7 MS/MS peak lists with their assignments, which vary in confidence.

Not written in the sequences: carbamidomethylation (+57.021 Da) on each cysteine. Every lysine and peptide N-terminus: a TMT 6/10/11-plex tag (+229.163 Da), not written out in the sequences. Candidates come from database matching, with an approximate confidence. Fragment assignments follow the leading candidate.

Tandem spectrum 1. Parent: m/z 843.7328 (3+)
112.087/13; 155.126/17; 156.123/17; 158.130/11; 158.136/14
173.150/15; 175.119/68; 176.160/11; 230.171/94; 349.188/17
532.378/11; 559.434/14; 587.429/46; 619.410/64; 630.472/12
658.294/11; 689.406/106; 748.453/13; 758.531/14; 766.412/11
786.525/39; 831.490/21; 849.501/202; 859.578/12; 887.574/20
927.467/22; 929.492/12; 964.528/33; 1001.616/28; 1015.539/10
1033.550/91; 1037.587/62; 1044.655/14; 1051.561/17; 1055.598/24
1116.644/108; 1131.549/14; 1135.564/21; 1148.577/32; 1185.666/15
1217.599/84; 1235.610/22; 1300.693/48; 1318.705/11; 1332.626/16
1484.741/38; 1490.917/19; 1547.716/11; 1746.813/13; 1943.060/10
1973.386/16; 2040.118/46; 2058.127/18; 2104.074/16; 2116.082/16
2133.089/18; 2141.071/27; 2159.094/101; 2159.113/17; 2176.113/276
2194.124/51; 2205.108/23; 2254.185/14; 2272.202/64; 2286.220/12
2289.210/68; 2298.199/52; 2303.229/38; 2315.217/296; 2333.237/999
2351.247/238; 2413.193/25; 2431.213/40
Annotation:
112.087 → R-NH3 immonium
175.119 → y1
230.171 → tag ion
532.378 → y2
559.434 → a1
587.429 → b1
619.410 → y3
630.472 → a2
658.294 → y9-H3PO4²⁺
748.453 → y4
758.531 → a3
786.525 → b3
831.490 → y5-H2O
849.501 → y5
859.578 → a4
887.574 → b4
964.528 → y6
1001.616 → b5
1033.550 → y7-H3PO4
1116.644 → b6
1148.577 → y8-H3PO4
1185.666 → b7-H3PO4
1300.693 → b8-H3PO4
First choice: KAQTNDS(+79.97)DS(+79.97)DTESKR
How sure: 99%

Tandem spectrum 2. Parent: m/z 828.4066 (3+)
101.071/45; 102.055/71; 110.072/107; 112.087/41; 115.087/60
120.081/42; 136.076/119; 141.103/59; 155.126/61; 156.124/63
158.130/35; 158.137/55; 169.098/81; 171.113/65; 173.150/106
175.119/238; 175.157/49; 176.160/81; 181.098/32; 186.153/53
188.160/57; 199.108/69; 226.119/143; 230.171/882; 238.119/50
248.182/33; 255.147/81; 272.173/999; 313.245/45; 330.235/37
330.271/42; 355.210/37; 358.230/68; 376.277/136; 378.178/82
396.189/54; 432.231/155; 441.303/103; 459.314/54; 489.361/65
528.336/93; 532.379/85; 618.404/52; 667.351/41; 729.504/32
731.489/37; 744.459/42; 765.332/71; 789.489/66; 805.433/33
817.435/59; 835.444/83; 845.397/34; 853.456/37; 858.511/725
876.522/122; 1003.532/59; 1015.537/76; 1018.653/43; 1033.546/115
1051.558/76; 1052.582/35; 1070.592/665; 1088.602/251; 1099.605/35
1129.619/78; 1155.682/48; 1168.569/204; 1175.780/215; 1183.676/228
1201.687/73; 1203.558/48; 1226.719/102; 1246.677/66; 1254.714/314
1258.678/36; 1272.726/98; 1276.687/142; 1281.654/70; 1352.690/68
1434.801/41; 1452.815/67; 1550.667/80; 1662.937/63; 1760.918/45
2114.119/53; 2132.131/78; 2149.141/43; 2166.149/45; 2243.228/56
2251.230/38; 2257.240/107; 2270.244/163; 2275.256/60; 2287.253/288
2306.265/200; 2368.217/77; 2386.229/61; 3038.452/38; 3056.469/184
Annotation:
101.071 → Q immonium
112.087 → R-NH3 immonium
175.119 → y1
230.171 → tag ion
255.147 → y2-NH3
272.173 → y2
355.210 → y3-H3PO4
432.231 → b2
667.351 → y6-H3PO4
765.332 → y6
789.489 → b3
835.444 → y8-H3PO4
858.511 → b4-H3PO4
1033.546 → y10-H3PO4
1070.592 → b6-H3PO4
1168.569 → b6
1183.676 → b7-H3PO4
1254.714 → b8-H3PO4
1281.654 → b7
1352.690 → b8
1452.815 → b10-H3PO4
First choice: SDKS(+79.97)PDLAPTPAPQST(+79.97)PR
How sure: 75%
Other possibilities: SDKSPDLAPT(+79.97)PAPQST(+79.97)PR - 20%
These differ only in where the modification sits.

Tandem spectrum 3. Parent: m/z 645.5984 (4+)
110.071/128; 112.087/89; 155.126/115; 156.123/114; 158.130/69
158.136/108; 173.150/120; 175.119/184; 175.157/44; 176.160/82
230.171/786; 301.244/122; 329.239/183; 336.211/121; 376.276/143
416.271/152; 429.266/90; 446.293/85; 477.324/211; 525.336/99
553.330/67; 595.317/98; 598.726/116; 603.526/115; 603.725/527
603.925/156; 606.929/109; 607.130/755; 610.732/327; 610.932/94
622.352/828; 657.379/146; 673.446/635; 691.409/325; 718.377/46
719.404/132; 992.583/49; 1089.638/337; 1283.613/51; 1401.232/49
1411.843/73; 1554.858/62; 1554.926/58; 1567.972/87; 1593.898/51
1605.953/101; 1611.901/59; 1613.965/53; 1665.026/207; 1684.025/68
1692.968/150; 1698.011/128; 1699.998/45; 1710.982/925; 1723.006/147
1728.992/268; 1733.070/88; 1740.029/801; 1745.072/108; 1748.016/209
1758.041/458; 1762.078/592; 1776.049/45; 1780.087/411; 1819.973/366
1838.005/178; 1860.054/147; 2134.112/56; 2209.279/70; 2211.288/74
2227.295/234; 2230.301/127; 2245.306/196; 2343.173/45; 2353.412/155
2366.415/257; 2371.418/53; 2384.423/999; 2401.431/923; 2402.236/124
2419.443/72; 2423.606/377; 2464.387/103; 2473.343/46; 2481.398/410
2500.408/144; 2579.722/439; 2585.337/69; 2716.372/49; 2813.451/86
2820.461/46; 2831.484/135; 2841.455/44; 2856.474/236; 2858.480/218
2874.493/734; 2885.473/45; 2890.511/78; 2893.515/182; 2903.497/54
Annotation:
110.071 → H immonium
112.087 → R-NH3 immonium
230.171 → tag ion
301.244 → a1
329.239 → b1
376.276 → y1
416.271 → b2
477.324 → y2
525.336 → a3
553.330 → b3
622.352 → b4-H3PO4
673.446 → y4
719.404 → b5-H3PO4
1554.926 → b10-H3PO4
1567.972 → y10-H3PO4
1665.026 → y11-H3PO4
1762.078 → y12-H3PO4
1860.054 → y12
First choice: VSHS(+79.97)PPPKQRSS(+79.97)PVTK
How sure: 80%
Other possibilities: VSHS(+79.97)PPPKQRS(+79.97)SPVTK - 20%
These differ only in where the modification sits.

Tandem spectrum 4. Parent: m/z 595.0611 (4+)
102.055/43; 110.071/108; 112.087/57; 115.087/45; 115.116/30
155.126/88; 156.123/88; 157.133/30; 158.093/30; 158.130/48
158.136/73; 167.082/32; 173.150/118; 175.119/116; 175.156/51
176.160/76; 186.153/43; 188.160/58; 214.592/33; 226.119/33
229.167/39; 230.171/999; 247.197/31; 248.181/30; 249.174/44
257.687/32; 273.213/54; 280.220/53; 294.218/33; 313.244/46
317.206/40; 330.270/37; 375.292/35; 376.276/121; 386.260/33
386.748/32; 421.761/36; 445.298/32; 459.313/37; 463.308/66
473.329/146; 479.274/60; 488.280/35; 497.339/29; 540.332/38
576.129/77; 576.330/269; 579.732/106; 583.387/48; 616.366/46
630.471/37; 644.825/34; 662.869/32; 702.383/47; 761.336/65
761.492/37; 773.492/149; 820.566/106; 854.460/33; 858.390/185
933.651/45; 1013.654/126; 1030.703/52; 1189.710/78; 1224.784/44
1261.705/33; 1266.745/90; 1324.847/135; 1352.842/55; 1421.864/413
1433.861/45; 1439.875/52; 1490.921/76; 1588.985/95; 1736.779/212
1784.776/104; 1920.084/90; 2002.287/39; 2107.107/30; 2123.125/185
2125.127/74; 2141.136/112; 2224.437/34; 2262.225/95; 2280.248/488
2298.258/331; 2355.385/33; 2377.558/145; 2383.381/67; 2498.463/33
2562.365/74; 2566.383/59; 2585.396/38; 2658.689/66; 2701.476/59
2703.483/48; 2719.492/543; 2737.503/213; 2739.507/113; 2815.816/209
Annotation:
112.087 → R-NH3 immonium
158.093 → y1-NH3
175.119 → y1
230.171 → tag ion
317.206 → b1
761.336 → y6
761.492 → b3
858.390 → y7
1013.654 → b5-NH3
1224.784 → b7
1324.847 → a8
1352.842 → b8
1421.864 → b9-H3PO4
First choice: SKSIRPPQS(+79.97)PPQNCSR
How sure: 90%

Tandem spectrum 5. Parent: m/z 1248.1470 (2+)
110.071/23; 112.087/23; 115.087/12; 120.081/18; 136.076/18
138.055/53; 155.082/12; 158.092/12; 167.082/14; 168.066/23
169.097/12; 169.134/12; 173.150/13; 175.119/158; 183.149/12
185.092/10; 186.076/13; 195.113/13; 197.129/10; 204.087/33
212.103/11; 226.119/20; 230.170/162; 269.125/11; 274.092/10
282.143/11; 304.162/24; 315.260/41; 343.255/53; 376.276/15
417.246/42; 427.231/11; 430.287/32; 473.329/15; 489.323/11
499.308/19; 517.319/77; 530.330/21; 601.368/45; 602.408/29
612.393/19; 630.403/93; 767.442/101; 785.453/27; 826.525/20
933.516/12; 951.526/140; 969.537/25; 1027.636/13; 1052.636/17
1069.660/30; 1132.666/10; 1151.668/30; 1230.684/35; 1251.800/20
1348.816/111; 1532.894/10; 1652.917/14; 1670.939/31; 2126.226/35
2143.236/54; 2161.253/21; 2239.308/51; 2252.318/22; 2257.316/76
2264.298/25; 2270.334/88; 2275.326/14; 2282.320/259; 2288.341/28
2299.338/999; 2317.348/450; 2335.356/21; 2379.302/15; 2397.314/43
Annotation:
112.087 → R-NH3 immonium
158.092 → y1-NH3
175.119 → y1
230.170 → tag ion
304.162 → y2
315.260 → a1
343.255 → b1
417.246 → y3
430.287 → b2
489.323 → a3
499.308 → b3-H2O
517.319 → b3
530.330 → y4
601.368 → y5
602.408 → a4
612.393 → b4-H2O
630.403 → b4
767.442 → y7-H2O
785.453 → y7
826.525 → b6
951.526 → y9-H3PO4
1052.636 → b8-NH3
1069.660 → b8
1348.816 → b11-H3PO4
First choice: ISSLPVSRPIS(+79.97)PS(+79.97)PSAILER
How sure: 85%
Other possibilities: ISSLPVSRPIS(+79.97)PSPS(+79.97)AILER - 15%
These differ only in where the modification sits.

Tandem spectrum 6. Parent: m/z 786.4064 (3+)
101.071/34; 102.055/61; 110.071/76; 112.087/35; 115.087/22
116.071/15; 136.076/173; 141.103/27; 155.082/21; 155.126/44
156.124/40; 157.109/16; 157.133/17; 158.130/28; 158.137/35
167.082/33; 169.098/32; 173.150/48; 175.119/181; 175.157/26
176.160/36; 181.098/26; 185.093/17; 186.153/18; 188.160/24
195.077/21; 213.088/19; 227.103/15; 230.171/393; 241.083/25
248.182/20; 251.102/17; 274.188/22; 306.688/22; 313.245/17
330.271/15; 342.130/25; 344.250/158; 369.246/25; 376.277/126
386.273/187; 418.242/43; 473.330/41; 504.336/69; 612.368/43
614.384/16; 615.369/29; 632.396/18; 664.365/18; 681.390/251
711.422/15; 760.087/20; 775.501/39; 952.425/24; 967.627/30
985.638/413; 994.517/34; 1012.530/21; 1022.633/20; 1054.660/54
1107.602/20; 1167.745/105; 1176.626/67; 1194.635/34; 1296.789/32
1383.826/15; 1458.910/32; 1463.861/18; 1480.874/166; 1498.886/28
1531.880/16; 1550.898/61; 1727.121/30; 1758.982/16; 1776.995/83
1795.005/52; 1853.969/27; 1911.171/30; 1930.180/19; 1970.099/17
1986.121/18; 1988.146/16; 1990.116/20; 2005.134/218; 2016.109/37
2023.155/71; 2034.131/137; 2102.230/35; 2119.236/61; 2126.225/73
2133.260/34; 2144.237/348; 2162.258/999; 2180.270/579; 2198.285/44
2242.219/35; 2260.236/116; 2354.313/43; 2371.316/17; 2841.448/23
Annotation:
102.055 → E immonium
112.087 → R-NH3 immonium
157.109 → y1-H2O
175.119 → y1
230.171 → tag ion
274.188 → y2
306.688 → b3²⁺
386.273 → b1
418.242 → y4
612.368 → b3
681.390 → b4-H3PO4
775.501 → y5
967.627 → y7-H2O
985.638 → y7
994.517 → b7-H3PO4
1054.660 → y8-H3PO4
1107.602 → b8-H3PO4
1167.745 → y9-H3PO4
1296.789 → y10-H3PO4
1383.826 → y11-H3PO4
1480.874 → y12-H3PO4
First choice: RPES(+79.97)PSEIS(+79.97)PIKGSVR
How sure: 99%

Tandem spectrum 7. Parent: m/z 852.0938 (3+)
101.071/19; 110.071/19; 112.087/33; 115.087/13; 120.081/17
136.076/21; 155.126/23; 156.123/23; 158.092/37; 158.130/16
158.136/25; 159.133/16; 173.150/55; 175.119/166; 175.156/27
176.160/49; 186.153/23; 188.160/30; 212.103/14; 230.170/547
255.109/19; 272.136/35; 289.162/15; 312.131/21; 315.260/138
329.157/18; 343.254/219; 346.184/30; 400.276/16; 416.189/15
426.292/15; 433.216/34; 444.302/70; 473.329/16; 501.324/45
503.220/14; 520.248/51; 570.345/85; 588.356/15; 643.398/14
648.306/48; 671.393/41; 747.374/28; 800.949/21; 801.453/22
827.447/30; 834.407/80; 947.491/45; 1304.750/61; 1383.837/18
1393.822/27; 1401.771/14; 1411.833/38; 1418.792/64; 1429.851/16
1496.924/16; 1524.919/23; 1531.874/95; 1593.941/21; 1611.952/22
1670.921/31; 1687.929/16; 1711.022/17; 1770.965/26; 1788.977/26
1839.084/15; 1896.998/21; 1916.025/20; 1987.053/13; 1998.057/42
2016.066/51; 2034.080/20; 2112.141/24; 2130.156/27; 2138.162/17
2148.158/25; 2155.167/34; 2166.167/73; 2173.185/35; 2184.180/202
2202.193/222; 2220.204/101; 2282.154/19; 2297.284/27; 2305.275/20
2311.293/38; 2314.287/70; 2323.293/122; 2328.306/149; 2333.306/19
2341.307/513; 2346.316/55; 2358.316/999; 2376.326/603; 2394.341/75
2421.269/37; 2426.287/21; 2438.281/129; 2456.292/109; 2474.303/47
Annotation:
101.071 → Q immonium
112.087 → R-NH3 immonium
158.092 → y1-NH3
175.119 → y1
230.170 → tag ion
272.136 → y2-NH3
289.162 → y2
315.260 → a1
329.157 → y3-NH3
343.254 → b1
346.184 → y3
416.189 → y4-NH3
426.292 → b2-H2O
433.216 → y4
444.302 → b2
473.329 → a3
501.324 → b3
503.220 → y5-NH3
520.248 → y5
570.345 → b4-H2O
588.356 → b4
648.306 → y6
671.393 → b5-H3PO4
747.374 → y7
800.949 → y13-H3PO4²⁺
801.453 → y13-H3PO4²⁺ M+1
834.407 → y8
947.491 → y9
1304.750 → y10
1401.771 → y11-NH3
1418.792 → y11
1531.874 → y12
1687.929 → y14-H3PO4
First choice: LTGST(+79.97)SS(+79.97)LNKLSVQSSGNR
How sure: 40%
Other possibilities: LTGS(+79.97)TSS(+79.97)LNKLSVQSSGNR - 35%; LTGST(+79.97)S(+79.97)SLNKLSVQSSGNR - 5%; LTGSTS(+79.97)S(+79.97)LNKLSVQSSGNR - 5%
These differ only in where the modification sits.

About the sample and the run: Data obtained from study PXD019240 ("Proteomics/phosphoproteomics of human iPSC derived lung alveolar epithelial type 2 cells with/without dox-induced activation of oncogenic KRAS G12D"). Organism: Homo sapiens. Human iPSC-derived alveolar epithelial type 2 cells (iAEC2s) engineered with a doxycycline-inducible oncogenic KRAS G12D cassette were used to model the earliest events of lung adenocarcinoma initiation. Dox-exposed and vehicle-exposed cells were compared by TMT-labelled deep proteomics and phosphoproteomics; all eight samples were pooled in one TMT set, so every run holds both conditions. The proteins had been digested by trypsin. These spectra were measured on Q Exactive HF-X. Fragment peaks have been charge-reduced to 1+ wherever their charge could be determined.